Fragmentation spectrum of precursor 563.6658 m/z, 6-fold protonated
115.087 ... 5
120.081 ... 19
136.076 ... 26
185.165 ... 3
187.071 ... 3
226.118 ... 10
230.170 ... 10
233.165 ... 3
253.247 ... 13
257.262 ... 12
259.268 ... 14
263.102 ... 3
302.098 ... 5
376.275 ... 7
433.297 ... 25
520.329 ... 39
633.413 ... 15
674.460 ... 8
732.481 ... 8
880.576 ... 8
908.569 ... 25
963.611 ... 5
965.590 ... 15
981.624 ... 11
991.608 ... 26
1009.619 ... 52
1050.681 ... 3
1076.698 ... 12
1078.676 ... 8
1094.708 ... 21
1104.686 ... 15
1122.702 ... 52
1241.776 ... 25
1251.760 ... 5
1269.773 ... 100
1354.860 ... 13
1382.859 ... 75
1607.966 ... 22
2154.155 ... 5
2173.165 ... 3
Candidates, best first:
#1 [+229.1629]-SK[+229.1629]PHTLFLPQYTDADFILVVLSGK[+229.1629] 0.50
#2 [+229.1629]-SK[+229.1629]PHTIFLPQYTDADFILVVLSGK[+229.1629] 0.50
The sequence fits with Ile and with Leu.
Identified fragments, taking the likeliest candidate: 376.275 is y1, 433.297 is y2, 520.329 is y3, 633.413 is y4, 732.481 is y5, 674.460 is b2, 908.569 is b4, 1009.619 is b5, 1122.702 is b6, 1269.773 is b7, 1382.859 is b8, 1607.966 is b10, 2173.165 is b15, 991.608 is b5-H2O, 1104.686 is b6-H2O, 1251.760 is b7-H2O, 880.576 is a4, 981.624 is a5, 1094.708 is a6, 1241.776 is a7, 1354.860 is a8, 187.071 is int DA, 226.118 is int PQ, 263.102 is int DF, 302.098 is int DAD, 120.081 is immonium F, 136.076 is immonium Y, 230.170 is tag ion

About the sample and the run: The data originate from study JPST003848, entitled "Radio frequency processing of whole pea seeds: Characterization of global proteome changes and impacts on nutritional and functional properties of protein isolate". Taxonomy: Lathyrus oleraceus subsp. oleraceus. Sample conditions: material: seed protein isolate. The peptides result from digestion with trypsin. Acquisition instrument: Q Exactive.